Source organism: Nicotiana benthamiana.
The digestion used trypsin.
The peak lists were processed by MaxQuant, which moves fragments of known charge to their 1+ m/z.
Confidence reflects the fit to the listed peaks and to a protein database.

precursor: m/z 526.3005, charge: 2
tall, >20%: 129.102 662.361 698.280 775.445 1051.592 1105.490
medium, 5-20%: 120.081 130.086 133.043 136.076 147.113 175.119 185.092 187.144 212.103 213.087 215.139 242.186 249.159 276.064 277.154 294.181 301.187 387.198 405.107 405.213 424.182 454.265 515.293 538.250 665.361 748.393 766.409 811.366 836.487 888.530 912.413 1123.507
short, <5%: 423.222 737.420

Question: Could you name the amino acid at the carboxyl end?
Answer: Arginine (R).

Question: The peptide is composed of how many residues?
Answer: Length: 8 residues.

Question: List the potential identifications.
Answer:
1. YLLFKPDR (99%)

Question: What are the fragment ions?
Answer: 175.119 [y1+], 387.198 [y3+], 515.293 [y4+], 662.361 [y5+], 775.445 [y6+], 888.530 [y7+], 277.154 [b2+], 249.159 [a2+], 1051.592 [precursor+], 120.081 [Imm-F], 136.076 [Imm-Y]